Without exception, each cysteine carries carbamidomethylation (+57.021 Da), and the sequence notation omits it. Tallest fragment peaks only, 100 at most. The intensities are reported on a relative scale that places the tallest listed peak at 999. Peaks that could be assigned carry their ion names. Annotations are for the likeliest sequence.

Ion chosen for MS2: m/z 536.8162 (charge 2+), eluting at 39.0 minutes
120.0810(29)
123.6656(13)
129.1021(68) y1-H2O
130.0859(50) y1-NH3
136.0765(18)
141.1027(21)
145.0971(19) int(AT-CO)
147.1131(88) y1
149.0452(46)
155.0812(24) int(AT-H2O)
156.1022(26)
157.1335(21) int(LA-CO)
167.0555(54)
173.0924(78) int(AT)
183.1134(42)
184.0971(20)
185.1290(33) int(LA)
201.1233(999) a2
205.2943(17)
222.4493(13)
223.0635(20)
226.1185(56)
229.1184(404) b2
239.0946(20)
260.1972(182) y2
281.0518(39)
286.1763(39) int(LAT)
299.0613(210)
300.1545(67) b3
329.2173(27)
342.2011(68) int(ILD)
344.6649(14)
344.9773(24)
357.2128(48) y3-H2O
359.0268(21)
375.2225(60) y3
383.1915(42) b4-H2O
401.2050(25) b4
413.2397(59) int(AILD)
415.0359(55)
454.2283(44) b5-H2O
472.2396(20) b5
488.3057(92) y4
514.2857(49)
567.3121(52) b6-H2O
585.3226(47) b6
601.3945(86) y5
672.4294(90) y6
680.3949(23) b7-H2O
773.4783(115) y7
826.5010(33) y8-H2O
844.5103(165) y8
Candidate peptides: {"DLATAILDIK": "99%"}
PTMs: none; Elemental formula: C48H85N11O16; Calculated mass: 1071.6176 Da; Bond coverage: 8 of 9; Protein: Transitional endoplasmic reticulum ATPase (H312_01968, A0A059F104); Residues: 10-19; Observed mass: 1071.618 Da; Stretches of unproven order: D1-L2

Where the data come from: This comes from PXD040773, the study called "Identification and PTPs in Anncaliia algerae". Organism(s): Anncaliia algerae. Sample details: material: purified polar tubes from germinated spores; extract: sequential extract: 2.5% SDS, then 2.5% SDS with 100 mM DTT. Digested with trypsin. Instrument = Q Exactive HF; fragmentation = HCD.